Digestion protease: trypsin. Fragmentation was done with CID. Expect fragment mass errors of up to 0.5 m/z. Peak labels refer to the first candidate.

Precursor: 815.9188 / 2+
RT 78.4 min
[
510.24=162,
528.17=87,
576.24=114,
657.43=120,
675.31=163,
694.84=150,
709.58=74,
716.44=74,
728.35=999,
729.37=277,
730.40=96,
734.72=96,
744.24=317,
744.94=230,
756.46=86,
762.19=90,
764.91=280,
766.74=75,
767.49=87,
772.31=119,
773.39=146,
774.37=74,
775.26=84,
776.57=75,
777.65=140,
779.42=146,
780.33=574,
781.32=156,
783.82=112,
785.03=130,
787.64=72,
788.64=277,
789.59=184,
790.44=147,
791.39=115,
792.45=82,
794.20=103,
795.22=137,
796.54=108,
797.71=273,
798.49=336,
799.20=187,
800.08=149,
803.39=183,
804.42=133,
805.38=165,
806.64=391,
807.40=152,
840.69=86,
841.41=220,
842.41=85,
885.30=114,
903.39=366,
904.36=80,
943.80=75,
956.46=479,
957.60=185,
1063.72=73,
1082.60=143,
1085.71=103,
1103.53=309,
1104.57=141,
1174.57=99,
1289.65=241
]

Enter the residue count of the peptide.
Number of residues: 14.

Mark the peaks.
ion	m/z
y_6	728.35
y_7	841.41
y_8	956.46
y_9	1103.53
y_10	1174.57
y_11	1289.65
y_12 2+	694.84
b_5	528.17
b_6	675.31
b_8	903.39
b_5-H2O	510.24
b_7-H2O	772.31
b_8-H2O	885.30
prec-H2O 2+	806.64
y_6 M+1	729.37
y_7 M+1	842.41
b_8 M+1	904.36
y_8 M+1	957.60
y_9 M+1	1104.57

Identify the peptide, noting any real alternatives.
ELVDAFDLPDEVIR
Conf.: 0.99

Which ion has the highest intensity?
That peak, m/z 728.35, is y_6: the last 6 residues (PDEVIR), charge 1+.

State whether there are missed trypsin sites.
The peptide contains none.